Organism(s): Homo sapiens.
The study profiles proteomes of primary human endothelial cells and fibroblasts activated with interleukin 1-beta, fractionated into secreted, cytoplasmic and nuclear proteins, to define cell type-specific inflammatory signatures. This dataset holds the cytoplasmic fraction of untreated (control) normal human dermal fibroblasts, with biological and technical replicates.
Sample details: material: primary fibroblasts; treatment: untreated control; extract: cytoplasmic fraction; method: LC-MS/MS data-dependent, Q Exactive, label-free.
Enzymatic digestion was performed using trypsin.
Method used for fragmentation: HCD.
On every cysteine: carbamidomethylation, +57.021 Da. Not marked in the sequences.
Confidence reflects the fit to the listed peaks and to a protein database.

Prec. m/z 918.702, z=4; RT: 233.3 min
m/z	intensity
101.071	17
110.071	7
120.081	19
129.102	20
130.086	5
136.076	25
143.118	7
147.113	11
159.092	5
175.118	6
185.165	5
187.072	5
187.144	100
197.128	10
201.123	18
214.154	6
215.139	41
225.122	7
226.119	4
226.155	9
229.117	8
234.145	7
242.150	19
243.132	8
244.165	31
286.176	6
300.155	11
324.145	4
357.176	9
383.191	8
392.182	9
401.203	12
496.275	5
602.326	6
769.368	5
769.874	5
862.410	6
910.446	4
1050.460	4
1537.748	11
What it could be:
1. TLADLQLEYLDLYLM(ox)HWPYAFERGDNPFPK	fairly confident, 90%
Molecular formula: C173H247N39O48S
Calculated mass: 3670.7806 Da
Taxon: Homo sapiens
Residues whose order the peaks leave open: T1-L2, L5-H16, P18-D25, N26-F28
Fragment ions: imm Q = 101.071, imm H = 110.071, imm F = 120.081, y1-H2O = 129.102, y1-NH3 = 130.086, imm Y = 136.076, y1 = 147.113, imm W = 159.092, int. AD = 187.072, a2 = 187.144, b2-H2O = 197.128, int. DL-CO = 201.123, int. LQ-CO = 214.154, b2 = 215.139, int. LE-H2O = 225.122, y2-H2O = 226.155, int. DL = 229.117, int. LQ = 242.150, int. LE = 243.132, y2 = 244.165, b3 = 286.176, int. LAD = 300.155, int. HW = 324.145, int. DLQ = 357.176, b4-H2O = 383.191, int. YLD = 392.182, b4 = 401.203, b5-H2O = 496.275, y5 = 602.326, y13²⁺ = 769.368, y13²⁺ isotope = 769.874, y14²⁺ = 862.410, y13 = 1537.748